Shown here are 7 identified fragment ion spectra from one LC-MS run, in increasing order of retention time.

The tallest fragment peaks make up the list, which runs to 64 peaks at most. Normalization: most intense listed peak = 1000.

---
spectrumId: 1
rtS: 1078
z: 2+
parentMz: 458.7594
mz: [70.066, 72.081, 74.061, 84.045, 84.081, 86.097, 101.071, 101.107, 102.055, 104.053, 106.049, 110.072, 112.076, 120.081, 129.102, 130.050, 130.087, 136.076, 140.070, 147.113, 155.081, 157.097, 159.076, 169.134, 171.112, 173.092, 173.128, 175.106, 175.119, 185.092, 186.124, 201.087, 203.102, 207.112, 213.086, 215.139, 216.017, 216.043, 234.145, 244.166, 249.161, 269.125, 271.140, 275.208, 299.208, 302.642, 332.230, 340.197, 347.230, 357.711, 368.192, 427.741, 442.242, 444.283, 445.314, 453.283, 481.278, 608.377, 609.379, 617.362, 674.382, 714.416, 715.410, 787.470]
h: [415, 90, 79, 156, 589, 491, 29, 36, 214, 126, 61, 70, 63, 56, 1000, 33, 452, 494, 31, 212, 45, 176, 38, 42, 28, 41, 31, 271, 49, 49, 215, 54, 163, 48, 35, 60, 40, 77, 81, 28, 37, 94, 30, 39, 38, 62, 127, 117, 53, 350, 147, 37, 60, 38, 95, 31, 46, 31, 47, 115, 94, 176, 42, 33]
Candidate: TTPGNVLSK
Confidence: very strong, 99%
Also possible: none in contention
Modified residues: none
Theoretical neutral mass: 915.5025 Da
Explained intensity: 61%
Protein: Myosin heavy chain non muscle (EmuJ_000479300, A0A068Y5H6)
Fragment annotation: 70.066 P immonium, 72.081 V immonium, 74.061 a1, 84.081 K-NH3 immonium, 86.097 L/I immonium, 101.107 K immonium, 129.102 y1-H2O, 130.087 y1-NH3, 147.113 y1, 175.106 a2, 185.092 b2-H2O, 203.102 b2, 215.139 y4-NH3++, 234.145 y2, 269.125 PGN internal, 271.140 GNV internal, 347.230 y3, 357.711 y7++, 368.192 PGNV internal, 481.278 PGNVL internal, 617.362 y6, 714.416 y7

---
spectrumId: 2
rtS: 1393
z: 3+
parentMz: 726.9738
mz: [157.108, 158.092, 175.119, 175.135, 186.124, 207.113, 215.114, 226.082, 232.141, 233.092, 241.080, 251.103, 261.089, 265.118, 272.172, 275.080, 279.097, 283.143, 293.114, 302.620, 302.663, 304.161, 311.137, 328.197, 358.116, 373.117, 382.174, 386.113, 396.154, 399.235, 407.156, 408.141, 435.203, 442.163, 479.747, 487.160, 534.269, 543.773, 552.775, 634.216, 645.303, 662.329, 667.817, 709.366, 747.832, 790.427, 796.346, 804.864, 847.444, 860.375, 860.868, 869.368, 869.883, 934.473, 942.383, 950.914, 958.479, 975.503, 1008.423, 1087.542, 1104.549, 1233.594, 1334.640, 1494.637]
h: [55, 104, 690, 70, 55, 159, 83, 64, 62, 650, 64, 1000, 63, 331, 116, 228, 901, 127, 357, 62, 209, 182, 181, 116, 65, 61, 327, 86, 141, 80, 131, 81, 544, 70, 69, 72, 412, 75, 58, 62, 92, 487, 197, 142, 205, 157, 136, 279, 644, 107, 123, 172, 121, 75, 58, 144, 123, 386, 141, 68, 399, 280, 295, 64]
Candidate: YDYENC[+57.0215]TEEQGKQVMER
Confidence: very strong, 99%
Also possible: none in contention
Modified residues: carbamidomethylation on C6
Theoretical neutral mass: 2177.8994 Da
Explained intensity: 75%
Protein: phosphoglucomutase (alpha-D-glucose-1,6-bisphosphate-dependent) (EmuJ_000943900, A0A068YB15)
Fragment annotation: 157.108 y1-H2O, 158.092 y1-NH3, 175.119 y1, 186.124 GK internal, 251.103 a2, 261.089 b2-H2O, 265.118 YE-CO internal, 275.080 NC[+57.0215] internal, 279.097 b2, 293.114 YE internal, 304.161 y2, 407.156 YEN internal, 408.141 DYE internal, 435.203 y3, 442.163 b3, 479.747 y8-NH3++, 534.269 y4, 543.773 y9-H2O++, 552.775 y9++, 645.303 y5-NH3, 662.329 y5, 667.817 y11++, 747.832 y12++, 790.427 y6, 796.346 y13-NH3++, 804.864 y13++, 847.444 y7, 860.375 y14-H2O++, 860.868 y14-NH3++, 869.368 y14++, 942.383 y15-NH3++, 950.914 y15++, 958.479 y8-NH3, 975.503 y8, 1008.423 y16++, 1104.549 y9, 1233.594 y10, 1334.640 y11

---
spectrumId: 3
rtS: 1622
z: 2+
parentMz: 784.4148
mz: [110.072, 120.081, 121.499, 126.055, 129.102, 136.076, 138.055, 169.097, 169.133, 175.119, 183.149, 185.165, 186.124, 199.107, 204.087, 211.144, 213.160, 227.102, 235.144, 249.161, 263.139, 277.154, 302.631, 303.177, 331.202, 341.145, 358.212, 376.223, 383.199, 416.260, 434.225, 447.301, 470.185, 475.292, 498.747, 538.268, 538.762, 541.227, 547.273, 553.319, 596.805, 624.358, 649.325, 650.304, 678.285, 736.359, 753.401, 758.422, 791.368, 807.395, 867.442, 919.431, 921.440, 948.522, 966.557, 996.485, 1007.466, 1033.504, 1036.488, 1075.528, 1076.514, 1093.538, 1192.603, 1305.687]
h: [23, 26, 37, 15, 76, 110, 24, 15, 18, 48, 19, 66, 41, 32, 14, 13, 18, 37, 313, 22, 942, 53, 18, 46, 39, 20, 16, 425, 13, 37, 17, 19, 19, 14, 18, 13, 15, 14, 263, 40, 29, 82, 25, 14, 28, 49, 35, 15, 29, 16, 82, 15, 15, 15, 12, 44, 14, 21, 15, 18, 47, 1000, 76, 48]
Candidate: VYLVPENEAHLGAR
Confidence: very strong, 99%
Also possible: none in contention
Modified residues: none
Theoretical neutral mass: 1566.8154 Da
Explained intensity: 86%
Protein: Filamin (EmuJ_000859700, A0A068YFL8)
Fragment annotation: 110.072 H immonium, 136.076 Y immonium, 175.119 y1, 185.165 LV-CO internal, 199.107 PE-CO internal, 213.160 LV internal, 227.102 PE internal, 235.144 a2, 249.161 YL-CO internal, 263.139 b2, 277.154 YL internal, 303.177 y3, 341.145 PEN internal, 358.212 b3-H2O, 376.223 b3, 416.260 y4, 434.225 y8++, 470.185 PENE internal, 475.292 b4, 498.747 y9++, 538.268 y10-H2O++, 538.762 y10-NH3++, 541.227 PENEA internal, 547.273 y10++, 553.319 y5, 596.805 y11++, 624.358 y6, 678.285 PENEAH internal, 753.401 y7, 867.442 y8, 996.485 y9, 1075.528 y10-H2O, 1076.514 y10-NH3, 1093.538 y10, 1192.603 y11, 1305.687 y12

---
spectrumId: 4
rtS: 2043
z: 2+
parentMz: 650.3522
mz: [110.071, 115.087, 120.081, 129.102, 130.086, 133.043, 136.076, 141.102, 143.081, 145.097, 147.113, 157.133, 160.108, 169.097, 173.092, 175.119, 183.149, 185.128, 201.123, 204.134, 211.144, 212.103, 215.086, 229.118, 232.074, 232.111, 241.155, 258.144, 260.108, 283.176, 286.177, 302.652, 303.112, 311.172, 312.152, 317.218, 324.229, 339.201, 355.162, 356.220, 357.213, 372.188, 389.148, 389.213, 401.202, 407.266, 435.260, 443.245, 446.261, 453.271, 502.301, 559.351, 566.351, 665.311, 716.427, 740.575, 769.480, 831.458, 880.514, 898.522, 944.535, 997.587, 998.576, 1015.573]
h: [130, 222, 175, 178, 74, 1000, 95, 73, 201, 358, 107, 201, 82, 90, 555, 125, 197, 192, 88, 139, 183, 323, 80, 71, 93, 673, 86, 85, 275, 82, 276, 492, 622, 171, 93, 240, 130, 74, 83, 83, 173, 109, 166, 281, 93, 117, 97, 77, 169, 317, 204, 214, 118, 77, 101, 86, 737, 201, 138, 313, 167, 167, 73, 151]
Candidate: AAC[+57.0215]VEPILELGK
Confidence: very strong, 99%
Also possible: none in contention
Modified residues: carbamidomethylation on C3
Theoretical neutral mass: 1298.6904 Da
Explained intensity: 40%
Protein: Serine:threonine protein phosphatase 2A 65 kDa (EmuJ_001104400, A0A068YJ33)
Fragment annotation: 115.087 a2, 129.102 y1-H2O, 130.086 y1-NH3, 133.043 C(cam) immonium, 143.081 b2, 147.113 y1, 204.134 y2, 303.112 b3, 317.218 y3, 324.229 PIL internal, 356.220 ILE internal, 389.148 C[+57.0215]VE internal, 446.261 y4, 453.271 EPIL internal, 566.351 PILEL internal, 769.480 y7, 880.514 y8-H2O, 898.522 y8, 997.587 y9
Probable second peptide in the scan: TAIAIDTIINQK (2+, m/z 650.88): 173.092 b2, 286.177 b3, 357.213 b4, 389.213 y3, 502.301 y4, 716.427 y6, 831.458 y7, 944.535 y8, 1015.573 y9

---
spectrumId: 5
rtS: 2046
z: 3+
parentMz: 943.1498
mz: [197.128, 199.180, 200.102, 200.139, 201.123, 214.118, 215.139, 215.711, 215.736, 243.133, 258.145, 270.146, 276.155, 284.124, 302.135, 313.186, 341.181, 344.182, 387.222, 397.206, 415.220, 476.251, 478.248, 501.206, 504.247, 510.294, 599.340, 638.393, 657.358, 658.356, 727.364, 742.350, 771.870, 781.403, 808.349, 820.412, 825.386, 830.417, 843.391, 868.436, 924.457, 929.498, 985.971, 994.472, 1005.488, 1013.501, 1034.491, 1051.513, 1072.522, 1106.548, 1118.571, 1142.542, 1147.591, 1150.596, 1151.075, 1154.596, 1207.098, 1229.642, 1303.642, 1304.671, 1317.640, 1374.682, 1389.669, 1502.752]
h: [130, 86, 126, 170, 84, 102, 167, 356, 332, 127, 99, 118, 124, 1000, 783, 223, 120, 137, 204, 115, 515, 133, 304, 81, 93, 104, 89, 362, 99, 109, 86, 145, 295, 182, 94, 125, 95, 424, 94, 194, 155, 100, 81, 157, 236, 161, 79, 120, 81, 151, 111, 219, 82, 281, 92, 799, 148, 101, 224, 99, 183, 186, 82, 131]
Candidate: ATEIIAQLYANHQAGQIHSGFVTTEK
Confidence: very strong, 99%
Also possible: none in contention
Modified residues: none
Theoretical neutral mass: 2826.4301 Da
Explained intensity: 54%
Protein: T-complex protein 1 subunit theta (EmuJ_000683800, A0A068YAT9)
Fragment annotation: 200.102 AQ internal, 201.123 VT internal, 215.139 EI-CO internal, 243.133 EI internal, 258.145 y2-H2O, 276.155 y2, 284.124 b3-H2O, 302.135 b3, 313.186 IAQ internal, 344.182 TEI internal, 387.222 a4, 397.206 b4-H2O, 415.220 b4, 476.251 AQLY internal, 478.248 y4, 510.294 b5-H2O, 599.340 b6, 727.364 b13++, 781.403 y7, 820.412 y15++, 868.436 y8, 985.971 y18-NH3++, 994.472 y18++, 1005.488 y9, 1106.548 y20-NH3++, 1118.571 y10, 1150.596 y21++, 1207.098 y22++, 1303.642 y12, 1374.682 y13, 1502.752 y14

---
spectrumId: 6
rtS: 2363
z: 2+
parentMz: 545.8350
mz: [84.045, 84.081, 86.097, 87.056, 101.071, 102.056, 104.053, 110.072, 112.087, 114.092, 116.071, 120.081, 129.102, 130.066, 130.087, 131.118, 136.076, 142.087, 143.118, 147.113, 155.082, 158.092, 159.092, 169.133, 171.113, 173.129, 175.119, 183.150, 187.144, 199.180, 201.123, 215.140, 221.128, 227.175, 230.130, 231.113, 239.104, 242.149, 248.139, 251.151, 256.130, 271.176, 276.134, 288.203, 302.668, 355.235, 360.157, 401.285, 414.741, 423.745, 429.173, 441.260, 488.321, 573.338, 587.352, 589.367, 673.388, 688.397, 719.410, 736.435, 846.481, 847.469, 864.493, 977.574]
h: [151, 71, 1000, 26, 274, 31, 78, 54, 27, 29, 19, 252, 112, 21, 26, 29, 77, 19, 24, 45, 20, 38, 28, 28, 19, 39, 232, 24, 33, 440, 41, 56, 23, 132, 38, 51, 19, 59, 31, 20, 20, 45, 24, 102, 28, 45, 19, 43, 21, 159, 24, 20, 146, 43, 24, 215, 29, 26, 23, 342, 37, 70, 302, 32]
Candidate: LLQFTSILR
Confidence: very strong, 99%
Also possible: none in contention
Modified residues: none
Theoretical neutral mass: 1089.6546 Da
Explained intensity: 77%
Protein: Solute carrier family 12 (EmuJ_000080600, A0A087VXN7)
Fragment annotation: 84.045 Q-NH3 immonium, 86.097 L/I immonium, 101.071 Q immonium, 112.087 R-NH3 immonium, 120.081 F immonium, 158.092 y1-NH3, 173.129 SI-CO internal, 175.119 y1, 199.180 a2, 201.123 SI internal, 227.175 b2, 242.149 LQ internal, 248.139 QF-CO internal, 271.176 y2-NH3, 276.134 QF internal, 288.203 y2, 355.235 b3, 401.285 y3, 423.745 y7-H2O++, 488.321 y4, 589.367 y5, 719.410 y6-NH3, 736.435 y6, 846.481 y7-H2O, 847.469 y7-NH3, 864.493 y7, 977.574 y8

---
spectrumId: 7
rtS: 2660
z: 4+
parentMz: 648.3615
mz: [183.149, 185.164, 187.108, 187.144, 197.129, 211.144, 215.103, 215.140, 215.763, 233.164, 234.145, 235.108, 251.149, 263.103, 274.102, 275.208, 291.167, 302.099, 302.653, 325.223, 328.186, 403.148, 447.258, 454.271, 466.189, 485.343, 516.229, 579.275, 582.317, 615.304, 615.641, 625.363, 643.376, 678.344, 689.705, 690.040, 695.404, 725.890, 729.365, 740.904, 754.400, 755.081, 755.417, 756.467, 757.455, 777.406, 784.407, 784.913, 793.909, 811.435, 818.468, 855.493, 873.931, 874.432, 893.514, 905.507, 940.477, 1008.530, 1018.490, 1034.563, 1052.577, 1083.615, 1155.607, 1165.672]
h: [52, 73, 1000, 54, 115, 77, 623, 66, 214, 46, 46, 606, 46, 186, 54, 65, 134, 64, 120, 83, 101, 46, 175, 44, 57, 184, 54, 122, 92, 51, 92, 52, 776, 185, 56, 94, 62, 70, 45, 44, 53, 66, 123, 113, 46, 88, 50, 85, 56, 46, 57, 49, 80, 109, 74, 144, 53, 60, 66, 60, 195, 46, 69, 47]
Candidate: DVLPVKEQLTQALFDHIPVGVGSK
Confidence: very strong, 99%
Also possible: none in contention
Modified residues: none
Theoretical neutral mass: 2589.4166 Da
Explained intensity: 66%
Protein: RNA-splicing ligase RtcB homolog (EmuJ_001000200, A0A068YG30)
Fragment annotation: 183.149 LP-CO internal, 187.108 a2, 187.144 LT-CO internal, 197.129 PV internal, 211.144 LP internal, 215.103 b2, 215.140 LT internal, 234.145 y2, 235.108 FD-CO internal, 251.149 HI internal, 263.103 FD internal, 291.167 y3, 325.223 PVK internal, 328.186 b3, 447.258 y5, 625.363 y7-H2O, 643.376 y7, 689.705 y19+++, 690.040 y19+++ isotope, 695.404 PVKEQL internal, 725.890 y14-NH3++, 755.081 y21+++, 755.417 y21+++ isotope, 756.467 y8, 784.913 y15++, 893.514 y9, 905.507 y17++, 1008.530 y10, 1083.615 y20++, 1155.607 y11
Probable second peptide in the scan: YGIQITDSQYVVLC[+57.0215]MR (3+, m/z 649.32): 466.189 y3, 579.275 y4, 678.344 y5, 777.406 y6, 940.477 y7

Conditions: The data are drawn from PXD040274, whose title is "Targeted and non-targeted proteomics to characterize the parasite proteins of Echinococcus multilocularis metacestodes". Sample species: Echinococcus multilocularis. The proteins underwent trypsin digestion. MS2 fragmentation method: HCD.